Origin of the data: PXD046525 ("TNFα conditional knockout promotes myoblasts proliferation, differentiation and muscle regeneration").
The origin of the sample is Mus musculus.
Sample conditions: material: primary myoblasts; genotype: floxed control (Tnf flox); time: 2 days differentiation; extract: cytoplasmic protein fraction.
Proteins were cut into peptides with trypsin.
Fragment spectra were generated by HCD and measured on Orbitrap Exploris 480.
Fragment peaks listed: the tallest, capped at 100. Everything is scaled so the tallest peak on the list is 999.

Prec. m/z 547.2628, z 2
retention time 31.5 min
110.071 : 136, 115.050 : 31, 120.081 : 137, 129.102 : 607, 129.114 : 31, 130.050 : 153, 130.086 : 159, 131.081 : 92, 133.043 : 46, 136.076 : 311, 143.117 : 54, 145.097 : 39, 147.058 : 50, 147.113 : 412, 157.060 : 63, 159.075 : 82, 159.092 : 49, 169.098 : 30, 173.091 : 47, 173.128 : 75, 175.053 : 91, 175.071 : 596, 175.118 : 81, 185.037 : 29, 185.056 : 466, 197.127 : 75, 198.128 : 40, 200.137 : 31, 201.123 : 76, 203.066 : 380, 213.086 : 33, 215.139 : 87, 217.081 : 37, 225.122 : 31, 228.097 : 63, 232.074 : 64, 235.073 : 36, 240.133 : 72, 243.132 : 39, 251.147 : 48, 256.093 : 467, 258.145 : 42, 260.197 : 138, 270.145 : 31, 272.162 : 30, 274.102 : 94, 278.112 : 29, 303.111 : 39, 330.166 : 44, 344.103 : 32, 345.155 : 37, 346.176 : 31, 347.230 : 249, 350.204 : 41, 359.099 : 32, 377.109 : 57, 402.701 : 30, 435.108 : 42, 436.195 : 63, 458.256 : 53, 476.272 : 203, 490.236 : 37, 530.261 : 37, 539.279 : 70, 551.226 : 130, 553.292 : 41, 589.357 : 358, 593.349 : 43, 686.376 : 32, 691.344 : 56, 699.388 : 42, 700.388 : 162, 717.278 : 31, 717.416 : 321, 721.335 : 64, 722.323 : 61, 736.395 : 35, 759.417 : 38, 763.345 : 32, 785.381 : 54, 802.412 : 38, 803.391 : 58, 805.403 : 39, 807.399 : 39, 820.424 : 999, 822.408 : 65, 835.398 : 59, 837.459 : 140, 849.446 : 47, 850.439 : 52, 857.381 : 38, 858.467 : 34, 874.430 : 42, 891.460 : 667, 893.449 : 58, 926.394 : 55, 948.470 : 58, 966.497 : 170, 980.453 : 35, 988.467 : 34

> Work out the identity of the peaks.
y1-H2O+ (129.102), y1-NH3+ (130.086), internal SA-CO (131.081), internal AC-CO (147.058), y1+ (147.113), internal SA (159.075), internal SL-CO (173.128), internal AC (175.053), a2+ (175.071), b2-H2O+ (185.056), internal SL (201.123), b2+ (203.066), internal LE-CO (215.139), internal ES (217.081), internal LE-H2O (225.122), internal CQ (232.074), internal LE (243.132), b3-H2O+ (256.093), y2+ (260.197), b3+ (274.102), internal ACQ (303.111), internal LES (330.166), y3+ (347.230), y6-H2O++ (350.204), b4-H2O+ (359.099), b4+ (377.109), y4-H2O+ (458.256), y4+ (476.272), y5+ (589.357), y6-NH3+ (700.388), y6+ (717.416), y7-H2O+ (802.412), y7-NH3+ (803.391), y7+ (820.424), y8-NH3+ (874.430), y8+ (891.460)

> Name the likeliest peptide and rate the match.
DSACQLESLK
Probability: 0.99

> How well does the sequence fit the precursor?
Using the theoretical m/z of 547.2633, one obtains an error of -1.0 ppm.

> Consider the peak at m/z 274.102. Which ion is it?
m/z 274.102 is labelled b3+, which refers to the first 3 residues (DSA), charge 1+.

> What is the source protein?
Ribonuclease inhibitor (Rnh1, Q91VI7), residues 191 to 200.